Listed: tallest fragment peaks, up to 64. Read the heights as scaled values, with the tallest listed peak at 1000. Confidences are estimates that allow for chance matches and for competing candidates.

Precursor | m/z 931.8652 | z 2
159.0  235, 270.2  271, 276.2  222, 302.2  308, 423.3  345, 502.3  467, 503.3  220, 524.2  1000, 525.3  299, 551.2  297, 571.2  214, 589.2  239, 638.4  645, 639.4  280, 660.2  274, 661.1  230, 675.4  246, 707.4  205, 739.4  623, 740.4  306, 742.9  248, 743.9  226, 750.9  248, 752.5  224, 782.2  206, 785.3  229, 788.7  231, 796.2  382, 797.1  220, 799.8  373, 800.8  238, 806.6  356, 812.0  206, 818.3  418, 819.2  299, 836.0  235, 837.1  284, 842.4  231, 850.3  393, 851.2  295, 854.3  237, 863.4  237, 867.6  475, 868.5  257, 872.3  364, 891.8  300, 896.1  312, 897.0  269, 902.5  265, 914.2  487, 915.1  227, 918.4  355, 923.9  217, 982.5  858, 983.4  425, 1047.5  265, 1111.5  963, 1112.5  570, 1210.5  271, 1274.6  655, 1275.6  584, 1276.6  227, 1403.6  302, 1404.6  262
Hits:
* ASEGDEYEDQTSQM[Oxidation]EK 99%
Modifications: oxidation on M14 | Calculated monoisotopic mass: 1861.7160 Da | Precursor mass error: -0.1 ppm | Share of listed intensity explained: 45% | Bond coverage: 12 of 15 | Measured neutral mass: 1861.716 Da
Fragment matches:
159.0  235 b2, 270.2  271 b3-H2O, 276.2  222 y2, 302.2  308 ?, 423.3  345 y3, 502.3  467 ?, 503.3  220 ?, 524.2  1000 ?, 525.3  299 ?, 551.2  297 y4, 571.2  214 b6-H2O, 589.2  239 b6, 638.4  645 y5, 639.4  280 y5 M+1, 660.2  274 ?, 661.1  230 ?, 675.4  246 ?, 707.4  205 ?, 739.4  623 y6, 740.4  306 y6 M+1, 742.9  248 ?, 743.9  226 ?, 750.9  248 y12-H2O++, 752.5  224 ?, 782.2  206 ?, 785.3  229 ?, 788.7  231 y13++, 796.2  382 ?, 797.1  220 ?, 799.8  373 ?, 800.8  238 ?, 806.6  356 ?, 812.0  206 ?, 818.3  418 ?, 819.2  299 ?, 836.0  235 ?, 837.1  284 ?, 842.4  231 ?, 850.3  393 ?, 851.2  295 ?, 854.3  237 ?, 863.4  237 b8-H2O, 867.6  475 y7, 868.5  257 y7 M+1, 872.3  364 ?, 891.8  300 ?, 896.1  312 ?, 897.0  269 ?, 902.5  265 ?, 914.2  487 ?, 915.1  227 ?, 918.4  355 ?, 923.9  217 ?, 982.5  858 y8, 983.4  425 y8 M+1, 1047.5  265 ?, 1111.5  963 y9, 1112.5  570 y9 M+1, 1210.5  271 ?, 1274.6  655 y10, 1275.6  584 y10 M+1, 1276.6  227 ?, 1403.6  302 y11, 1404.6  262 y11 M+1

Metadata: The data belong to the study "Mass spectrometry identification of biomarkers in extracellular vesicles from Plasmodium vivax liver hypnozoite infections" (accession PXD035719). Recorded for this sample: material: plasma extracellular vesicles. Cleaved with trypsin. The mass spectrometer used was Orbitrap Fusion Lumos, with HCD as the fragmentation method. Fragment tolerance: 0.5 m/z.